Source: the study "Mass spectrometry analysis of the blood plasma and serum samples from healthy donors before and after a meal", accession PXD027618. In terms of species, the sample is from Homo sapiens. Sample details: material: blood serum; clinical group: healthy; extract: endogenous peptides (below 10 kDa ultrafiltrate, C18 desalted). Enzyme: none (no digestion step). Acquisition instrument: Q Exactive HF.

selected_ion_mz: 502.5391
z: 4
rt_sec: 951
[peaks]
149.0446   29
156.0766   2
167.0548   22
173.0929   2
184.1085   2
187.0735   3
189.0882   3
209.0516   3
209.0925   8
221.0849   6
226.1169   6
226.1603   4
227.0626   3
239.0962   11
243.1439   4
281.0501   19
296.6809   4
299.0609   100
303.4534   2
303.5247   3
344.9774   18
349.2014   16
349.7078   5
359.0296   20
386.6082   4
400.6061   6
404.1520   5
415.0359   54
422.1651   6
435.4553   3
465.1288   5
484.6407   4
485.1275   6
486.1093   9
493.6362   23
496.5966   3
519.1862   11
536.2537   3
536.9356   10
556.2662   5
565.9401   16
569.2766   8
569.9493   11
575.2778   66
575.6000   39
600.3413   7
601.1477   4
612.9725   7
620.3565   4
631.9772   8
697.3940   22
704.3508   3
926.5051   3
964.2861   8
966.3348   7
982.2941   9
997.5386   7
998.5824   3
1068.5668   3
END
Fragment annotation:
600.34	y5+
697.39	y6+
349.20	y6++
926.51	y9+
243.14	b2+
620.36	b12++
226.12	b2-NH3+
Best match: NKPKKPLTSSSAAPQRPIS
ID confidence: 90%
Mods: none | Mass error: +0.0 ppm | Cleavages seen: 5 of 18 | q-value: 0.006 | Precursor neutral mass: 2006.127 Da | Stretches of unproven order: N1-K2, P3-S10, S11-A12, Q15-S19